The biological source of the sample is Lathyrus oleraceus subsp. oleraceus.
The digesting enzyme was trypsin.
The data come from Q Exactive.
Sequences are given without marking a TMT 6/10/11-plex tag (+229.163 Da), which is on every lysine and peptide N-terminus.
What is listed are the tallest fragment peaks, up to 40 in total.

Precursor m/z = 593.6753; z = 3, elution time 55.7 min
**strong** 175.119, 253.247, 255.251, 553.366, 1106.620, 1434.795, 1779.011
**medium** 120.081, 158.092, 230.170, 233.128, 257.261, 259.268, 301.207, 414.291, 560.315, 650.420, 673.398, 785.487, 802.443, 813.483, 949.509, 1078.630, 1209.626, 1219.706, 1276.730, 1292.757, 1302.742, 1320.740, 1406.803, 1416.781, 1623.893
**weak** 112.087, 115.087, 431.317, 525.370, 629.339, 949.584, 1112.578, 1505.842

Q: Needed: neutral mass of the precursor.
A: Result 1778.004 Da; calc: (m/z − 1.00728) × 3.

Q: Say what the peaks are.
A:
R-NH3 immonium: 112.087
F immonium: 120.081
y1-NH3+: 158.092
y1+: 175.119
intact tag: 230.170
b1+: 301.207
b2+: 414.291
b3-NH3+: 553.366
y5+: 560.315
b4-NH3+: 650.420
y6+: 673.398
y7+: 802.443
b5-NH3+: 813.483
y8+: 949.509
a7+: 1078.630
b7+: 1106.620
y9+: 1112.578
y10+: 1209.626
b8+: 1219.706
a9+: 1292.757
b9-H2O+: 1302.742
b9+: 1320.740
a10+: 1406.803
b10-H2O+: 1416.781
b10+: 1434.795
b11+: 1505.842
p+: 1779.011

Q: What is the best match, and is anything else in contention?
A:
1) ALRPYFELTNAVR	99%

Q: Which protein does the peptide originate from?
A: PCI domain-containing protein (KIW84_060041, A0A9D4W097, Pisum sativum), residues 311 to 323 (shared; other genes: 4).

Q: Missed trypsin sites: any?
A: Missed cleavages: none.

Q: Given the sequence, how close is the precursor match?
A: We calculate m/z 593.6753, so the error is -0.1 ppm.

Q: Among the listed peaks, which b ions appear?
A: b1, b2, b7, b8, b9, b10 and b11.